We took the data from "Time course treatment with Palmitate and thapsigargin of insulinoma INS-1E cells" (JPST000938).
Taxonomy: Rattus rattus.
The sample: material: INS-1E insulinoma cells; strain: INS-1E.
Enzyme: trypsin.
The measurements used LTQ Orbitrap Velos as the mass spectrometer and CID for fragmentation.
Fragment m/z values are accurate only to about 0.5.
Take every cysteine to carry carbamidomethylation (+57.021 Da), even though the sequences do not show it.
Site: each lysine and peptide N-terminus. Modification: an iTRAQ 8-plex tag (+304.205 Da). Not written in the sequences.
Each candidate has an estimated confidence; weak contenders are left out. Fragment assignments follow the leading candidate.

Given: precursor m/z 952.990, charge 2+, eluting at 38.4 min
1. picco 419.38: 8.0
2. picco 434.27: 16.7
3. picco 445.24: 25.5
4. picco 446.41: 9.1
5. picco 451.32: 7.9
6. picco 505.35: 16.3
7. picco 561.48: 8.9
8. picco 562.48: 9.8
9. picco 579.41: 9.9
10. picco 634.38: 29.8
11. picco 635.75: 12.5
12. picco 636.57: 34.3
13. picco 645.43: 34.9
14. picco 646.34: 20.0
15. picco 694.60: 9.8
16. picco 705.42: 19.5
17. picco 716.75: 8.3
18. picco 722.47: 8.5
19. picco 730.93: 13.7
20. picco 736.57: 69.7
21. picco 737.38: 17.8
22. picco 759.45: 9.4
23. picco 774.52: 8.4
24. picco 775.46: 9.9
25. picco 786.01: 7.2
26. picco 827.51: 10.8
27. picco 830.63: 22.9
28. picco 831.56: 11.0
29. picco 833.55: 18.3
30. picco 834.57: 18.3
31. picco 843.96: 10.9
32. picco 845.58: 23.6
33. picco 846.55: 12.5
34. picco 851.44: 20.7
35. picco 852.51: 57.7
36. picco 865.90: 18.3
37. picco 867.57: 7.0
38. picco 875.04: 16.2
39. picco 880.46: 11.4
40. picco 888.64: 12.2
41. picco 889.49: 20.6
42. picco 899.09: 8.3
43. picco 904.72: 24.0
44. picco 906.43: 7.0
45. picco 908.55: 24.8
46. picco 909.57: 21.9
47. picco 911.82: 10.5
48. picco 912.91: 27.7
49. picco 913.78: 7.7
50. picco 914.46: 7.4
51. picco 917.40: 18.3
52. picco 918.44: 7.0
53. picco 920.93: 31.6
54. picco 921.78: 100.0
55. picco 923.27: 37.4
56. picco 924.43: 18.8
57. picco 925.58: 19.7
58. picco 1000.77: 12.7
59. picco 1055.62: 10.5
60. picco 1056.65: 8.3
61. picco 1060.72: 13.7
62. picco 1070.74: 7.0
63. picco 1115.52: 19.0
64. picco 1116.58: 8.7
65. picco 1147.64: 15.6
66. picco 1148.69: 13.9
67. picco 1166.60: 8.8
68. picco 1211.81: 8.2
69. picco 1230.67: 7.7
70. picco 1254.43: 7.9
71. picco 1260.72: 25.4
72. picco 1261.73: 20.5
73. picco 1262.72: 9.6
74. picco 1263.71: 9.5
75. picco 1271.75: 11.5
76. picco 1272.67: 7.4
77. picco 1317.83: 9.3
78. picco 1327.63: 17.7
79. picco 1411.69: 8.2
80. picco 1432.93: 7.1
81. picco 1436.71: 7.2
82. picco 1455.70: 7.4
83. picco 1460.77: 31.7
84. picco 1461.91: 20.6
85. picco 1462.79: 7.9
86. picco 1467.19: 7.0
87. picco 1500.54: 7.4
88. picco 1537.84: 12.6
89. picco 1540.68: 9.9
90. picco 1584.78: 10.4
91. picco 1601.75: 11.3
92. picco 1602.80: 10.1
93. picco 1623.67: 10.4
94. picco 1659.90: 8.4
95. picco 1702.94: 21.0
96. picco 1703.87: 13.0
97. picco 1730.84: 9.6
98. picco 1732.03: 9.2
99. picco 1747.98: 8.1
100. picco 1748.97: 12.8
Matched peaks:
434.27  b1+
445.24  y4+
446.41  y4+ isotope
505.35  b2+
634.38  b3+
636.57  y12++
645.43  y6+
705.42  b4+
736.57  y14++
774.52  y7+
833.55  b5+
845.58  y8+
846.55  y8+ isotope
1055.62  y10-NH3+
1056.65  y10-NH3+ isotope
1060.72  b7+
1260.72  b9+
1261.73  b9+ isotope
1271.75  y12+
1272.67  y12+ isotope
1432.93  a11+
1460.77  b11+
1461.91  b11+ isotope
1659.90  b13+
1702.94  a14+
1730.84  b14+
1732.03  b14+ isotope
ID: EAEAQARAEAEAQAR
Match probability: 0.99
Mods: only the fixed ones
Elemental formula: C70[13C]7H129N26[15N]O29
Calculated monoisotopic mass: 1903.9655 Da
Bond coverage: 11 of 14